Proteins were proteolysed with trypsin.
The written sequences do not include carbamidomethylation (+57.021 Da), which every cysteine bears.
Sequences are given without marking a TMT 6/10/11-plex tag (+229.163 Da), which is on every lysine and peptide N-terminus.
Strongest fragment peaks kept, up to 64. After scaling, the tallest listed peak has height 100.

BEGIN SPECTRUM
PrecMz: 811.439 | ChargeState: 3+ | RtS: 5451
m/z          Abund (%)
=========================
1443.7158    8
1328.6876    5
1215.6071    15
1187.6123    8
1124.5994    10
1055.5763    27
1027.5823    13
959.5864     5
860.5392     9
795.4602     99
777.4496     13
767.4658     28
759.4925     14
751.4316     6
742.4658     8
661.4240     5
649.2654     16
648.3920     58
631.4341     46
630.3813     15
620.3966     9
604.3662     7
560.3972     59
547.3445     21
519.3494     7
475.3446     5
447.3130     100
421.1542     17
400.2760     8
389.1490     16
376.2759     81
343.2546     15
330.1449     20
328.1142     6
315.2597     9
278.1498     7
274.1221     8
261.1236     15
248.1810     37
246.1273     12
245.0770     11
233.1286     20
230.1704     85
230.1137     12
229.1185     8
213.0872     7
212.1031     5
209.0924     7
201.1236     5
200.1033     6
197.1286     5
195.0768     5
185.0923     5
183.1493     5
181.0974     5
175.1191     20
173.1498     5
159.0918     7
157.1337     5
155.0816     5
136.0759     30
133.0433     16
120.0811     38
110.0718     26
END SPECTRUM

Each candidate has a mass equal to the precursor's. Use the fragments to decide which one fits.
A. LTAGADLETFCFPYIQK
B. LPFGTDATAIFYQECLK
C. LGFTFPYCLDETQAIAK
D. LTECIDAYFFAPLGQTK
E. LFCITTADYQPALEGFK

Answer: C, LGFTFPYCLDETQAIAK. b and y ions matched to peaks: 2 for A, 2 for B, 15 for C, 2 for D and 2 for E.

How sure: firm
Matched peaks: 376.28 (y1) | 447.31 (y2) | 560.40 (y3) | 631.43 (y4) | 759.49 (y5) | 860.54 (y6) | 343.25 (b1) | 400.28 (b2) | 547.34 (b3) | 648.39 (b4) | 795.46 (b5) | 1055.58 (b7) | 1215.61 (b8) | 1328.69 (b9) | 1443.72 (b10) | 742.47 (y5-NH3) | 630.38 (b4-H2O) | 777.45 (b5-H2O) | 315.26 (a1) | 519.35 (a3) | 620.40 (a4) | 767.47 (a5) | 1027.58 (a7) | 1187.61 (a8) | 200.10 (internal-QA) | 201.12 (internal-LD-CO) | 212.10 (internal-TQ-H2O) | 229.12 (internal-LD) | 230.11 (internal-TQ) | 233.13 (internal-PY-CO) | 245.08 (internal-DE) | 246.13 (internal-CL-CO) | 261.12 (internal-PY) | 274.12 (internal-CL) | 389.15 (internal-CLD) | 421.15 (internal-PYC) | 649.27 (internal-PYCLD) | 120.08 (Imm-F) | 133.04 (Imm-C(cam)) | 136.08 (Imm-Y) | 230.17 (whole tag)